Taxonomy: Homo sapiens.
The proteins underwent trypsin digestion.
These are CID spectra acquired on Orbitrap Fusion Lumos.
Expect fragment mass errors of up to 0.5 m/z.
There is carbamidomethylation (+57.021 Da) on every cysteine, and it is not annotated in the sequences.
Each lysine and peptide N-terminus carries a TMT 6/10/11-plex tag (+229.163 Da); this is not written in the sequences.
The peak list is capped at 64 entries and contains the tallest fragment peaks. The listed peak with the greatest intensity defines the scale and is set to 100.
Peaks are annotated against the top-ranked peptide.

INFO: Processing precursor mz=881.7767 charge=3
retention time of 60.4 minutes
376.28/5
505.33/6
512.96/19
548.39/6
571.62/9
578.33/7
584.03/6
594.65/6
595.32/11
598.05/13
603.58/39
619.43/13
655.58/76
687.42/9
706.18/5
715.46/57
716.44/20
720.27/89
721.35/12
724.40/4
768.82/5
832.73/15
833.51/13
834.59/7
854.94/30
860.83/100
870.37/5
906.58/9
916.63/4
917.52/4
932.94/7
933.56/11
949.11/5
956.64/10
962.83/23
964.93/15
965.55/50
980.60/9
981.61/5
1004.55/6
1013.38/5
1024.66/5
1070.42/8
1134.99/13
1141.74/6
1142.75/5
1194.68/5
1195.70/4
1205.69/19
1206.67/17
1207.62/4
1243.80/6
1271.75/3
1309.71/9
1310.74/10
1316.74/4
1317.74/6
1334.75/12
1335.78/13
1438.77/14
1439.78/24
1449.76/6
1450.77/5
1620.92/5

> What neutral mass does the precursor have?
Using (m/z − 1.00728) × 3, the mass is 2642.308 Da.

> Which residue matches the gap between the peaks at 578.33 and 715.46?
Subtraction gives 137.13, which matches the residue mass of histidine (H) (137.06).

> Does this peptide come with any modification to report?
Yes, oxidation on M14.

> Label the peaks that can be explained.
720.27 [b11^2+], 655.58 [b10^2+], 715.46 [b4], 603.58 [y8^2+], 962.83 [b15^2+], 716.44 [b4 13C], 512.96 [b7^2+], 1205.69 [y8], 1206.67 [y8 13C], 964.93 [y15^2+], 832.73 [b13^2+], 1438.77 [b11], 833.51 [y5], 1134.99 [b18^2+], 598.05 [b9^2+], 619.43 [y3], 1334.75 [y9], 687.42 [a4], 1309.71 [b10], 980.60 [y6], 1070.42 [b17^2+], 578.33 [b3], 834.59 [y5 13C], 1317.74 [y9-NH3], 505.33 [y2], 548.39 [b8^2+], 1449.76 [y10], 1450.77 [y10 13C], 981.61 [y6 13C], 376.28 [y1], 1024.66 [b7], 1194.68 [b9], 1195.70 [b9 13C], 1316.74 [y9-H2O], 916.63 [y14^2+]

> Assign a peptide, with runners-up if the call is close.
YGQHPPDAVDEPQM[+15.9949]LTNEK
How sure: 99%

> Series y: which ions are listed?
y1, y2, y3, y5, y6, y8, y9, y10, y14 and y15.

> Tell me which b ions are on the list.
b3, b4, b7, b8, b9, b10, b11, b13, b15, b17 and b18.

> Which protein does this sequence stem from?
DNA (cytosine-5)-methyltransferase 1 (DNMT1, P26358), residues 367 to 385.

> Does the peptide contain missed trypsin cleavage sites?
Zero.